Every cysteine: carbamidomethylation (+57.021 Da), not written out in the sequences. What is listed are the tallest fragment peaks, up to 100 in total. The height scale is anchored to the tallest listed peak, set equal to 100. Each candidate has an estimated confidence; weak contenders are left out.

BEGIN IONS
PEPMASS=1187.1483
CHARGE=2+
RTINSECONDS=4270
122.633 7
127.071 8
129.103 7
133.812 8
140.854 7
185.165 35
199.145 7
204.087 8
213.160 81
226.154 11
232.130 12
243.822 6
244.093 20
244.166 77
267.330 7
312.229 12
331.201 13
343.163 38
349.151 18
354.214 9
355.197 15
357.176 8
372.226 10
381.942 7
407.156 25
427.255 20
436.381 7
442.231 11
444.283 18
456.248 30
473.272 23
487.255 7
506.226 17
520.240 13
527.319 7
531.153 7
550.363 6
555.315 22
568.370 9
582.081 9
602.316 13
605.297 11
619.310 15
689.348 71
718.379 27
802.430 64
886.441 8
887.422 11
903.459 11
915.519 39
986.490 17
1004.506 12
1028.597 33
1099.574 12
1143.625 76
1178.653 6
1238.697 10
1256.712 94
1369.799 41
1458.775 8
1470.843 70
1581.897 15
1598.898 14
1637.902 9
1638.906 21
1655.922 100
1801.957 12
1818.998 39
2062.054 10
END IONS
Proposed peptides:
  IVVDQYGQTILDLLLSETQPK (0.99)
Modifications: none
Precursor error: -0.8 ppm
Explained intensity: 84%
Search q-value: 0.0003
Observed mass: 2372.282 Da
Order not fixed by the main ion series: I1-V2, P20-K21
Peak identities: y2 at 244.17; y3 at 372.23; y4 at 473.27; y5 at 602.32; y6 at 689.35; y7 at 802.43; y8 at 915.52; y9 at 1028.60; y10 at 1143.63; y11 at 1256.71; y12 at 1369.80; y13 at 1470.84; y14 at 1598.90; y15 at 1655.92; y16 at 1819.00; b2 at 213.16; b3 at 312.23; b4 at 427.26; b5 at 555.32; b6 at 718.38; b8 at 903.46; b9 at 1004.51; b13 at 1458.78; y1-H2O at 129.10; y2-H2O at 226.15; y3-H2O at 354.21; y3-NH3 at 355.20; y4-NH3 at 456.25; y11-H2O at 1238.70; y15-H2O at 1637.90; y15-NH3 at 1638.91; y16-NH3 at 1801.96; b9-H2O at 986.49; b10-H2O at 1099.57; a2 at 185.17; a5 at 527.32; VV internal at 199.15; DQ internal at 244.09; VDQ internal at 343.16; QYG internal at 349.15; DQY internal at 407.16; VVDQ internal at 442.23; VDQY internal at 506.23

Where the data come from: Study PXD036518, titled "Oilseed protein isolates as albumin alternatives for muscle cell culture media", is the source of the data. Sample conditions: organism: Brassica napus; material: rapeseed protein isolate; extract: alkaline extraction, acid precipitation, soluble at pH 7.2, ultrafiltration 3 kDa. Peptides were produced with trypsin as the protease. Run on Orbitrap Exploris 480, fragmented with HCD.